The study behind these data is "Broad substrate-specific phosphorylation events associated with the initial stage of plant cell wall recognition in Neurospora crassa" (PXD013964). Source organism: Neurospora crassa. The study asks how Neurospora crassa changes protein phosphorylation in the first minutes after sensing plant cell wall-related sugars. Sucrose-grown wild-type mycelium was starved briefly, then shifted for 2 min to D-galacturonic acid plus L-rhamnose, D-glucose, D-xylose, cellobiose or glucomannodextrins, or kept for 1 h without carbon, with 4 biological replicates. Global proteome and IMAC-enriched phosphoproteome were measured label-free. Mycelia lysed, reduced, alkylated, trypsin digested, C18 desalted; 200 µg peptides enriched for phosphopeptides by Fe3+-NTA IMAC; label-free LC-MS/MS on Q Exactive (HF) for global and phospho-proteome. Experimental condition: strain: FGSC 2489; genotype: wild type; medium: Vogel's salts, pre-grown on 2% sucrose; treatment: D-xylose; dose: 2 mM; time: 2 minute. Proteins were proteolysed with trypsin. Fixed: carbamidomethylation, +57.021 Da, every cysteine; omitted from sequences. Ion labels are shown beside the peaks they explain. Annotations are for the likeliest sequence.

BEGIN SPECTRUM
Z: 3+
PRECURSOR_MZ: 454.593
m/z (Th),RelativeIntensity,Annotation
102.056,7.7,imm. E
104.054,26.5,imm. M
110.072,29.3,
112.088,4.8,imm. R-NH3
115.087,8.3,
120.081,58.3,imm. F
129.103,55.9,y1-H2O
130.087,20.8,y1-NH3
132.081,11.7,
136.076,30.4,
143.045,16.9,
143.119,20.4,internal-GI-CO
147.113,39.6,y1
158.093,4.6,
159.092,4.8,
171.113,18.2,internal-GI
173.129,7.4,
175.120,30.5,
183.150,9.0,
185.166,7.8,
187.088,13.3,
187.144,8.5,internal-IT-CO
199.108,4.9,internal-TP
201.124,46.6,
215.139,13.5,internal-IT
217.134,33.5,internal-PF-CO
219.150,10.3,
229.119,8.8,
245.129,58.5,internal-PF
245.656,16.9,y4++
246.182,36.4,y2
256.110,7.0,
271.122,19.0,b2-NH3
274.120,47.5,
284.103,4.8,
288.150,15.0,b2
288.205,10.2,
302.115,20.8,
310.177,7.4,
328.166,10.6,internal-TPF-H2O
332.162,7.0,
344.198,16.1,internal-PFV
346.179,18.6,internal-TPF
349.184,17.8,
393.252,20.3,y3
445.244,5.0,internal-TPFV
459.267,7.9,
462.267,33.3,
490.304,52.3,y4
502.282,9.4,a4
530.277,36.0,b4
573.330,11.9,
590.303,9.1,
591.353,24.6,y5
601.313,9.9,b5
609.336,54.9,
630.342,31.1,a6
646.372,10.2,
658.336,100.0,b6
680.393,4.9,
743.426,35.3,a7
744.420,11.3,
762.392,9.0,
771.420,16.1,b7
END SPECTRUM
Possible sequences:
1) MRLEAGITPFVK, probability 99%
Formula: C62H104N16O16S; Protein: Multifunctional protein pyr-3 (pyr-3, Q7S8A6); Species: Neurospora crassa; Measured neutral mass: 1360.757 Da; Order taken from the database: M1-R2, L3-E4